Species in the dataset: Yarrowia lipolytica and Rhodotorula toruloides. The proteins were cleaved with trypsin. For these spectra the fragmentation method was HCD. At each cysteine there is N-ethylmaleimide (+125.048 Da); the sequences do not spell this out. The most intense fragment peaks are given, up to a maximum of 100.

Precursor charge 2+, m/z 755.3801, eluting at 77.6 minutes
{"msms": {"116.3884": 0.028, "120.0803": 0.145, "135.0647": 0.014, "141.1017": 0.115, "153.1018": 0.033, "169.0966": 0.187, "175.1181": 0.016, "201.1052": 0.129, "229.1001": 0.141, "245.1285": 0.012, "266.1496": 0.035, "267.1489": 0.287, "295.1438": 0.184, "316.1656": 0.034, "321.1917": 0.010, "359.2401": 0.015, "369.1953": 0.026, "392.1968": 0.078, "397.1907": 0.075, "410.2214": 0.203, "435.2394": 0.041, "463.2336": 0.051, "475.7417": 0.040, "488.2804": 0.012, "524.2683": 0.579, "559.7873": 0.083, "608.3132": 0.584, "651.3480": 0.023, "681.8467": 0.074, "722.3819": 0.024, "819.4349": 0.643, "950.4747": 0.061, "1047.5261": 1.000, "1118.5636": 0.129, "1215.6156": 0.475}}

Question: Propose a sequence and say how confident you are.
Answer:
1) FFPAPMPAYEALR (0.99)

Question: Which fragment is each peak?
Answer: 175.1181 -> y1, 359.2401 -> y3, 488.2804 -> y4, 651.3480 -> y5, 722.3819 -> y6, 819.4349 -> y7, 410.2214 -> y7++, 950.4747 -> y8, 475.7417 -> y8++, 1047.5261 -> y9, 524.2683 -> y9++, 1118.5636 -> y10, 559.7873 -> y10++, 1215.6156 -> y11, 608.3132 -> y11++, 681.8467 -> y12++, 295.1438 -> b2, 392.1968 -> b3, 463.2336 -> b4, 267.1489 -> a2, 435.2394 -> a4, 141.1017 -> PA-CO internal, 169.0966 -> PA internal, 201.1052 -> PM-CO internal, 229.1001 -> PM internal, 245.1285 -> FP internal, 266.1496 -> PAP internal, 316.1656 -> FPA internal, 397.1907 -> PAPM internal, 120.0803 -> F immonium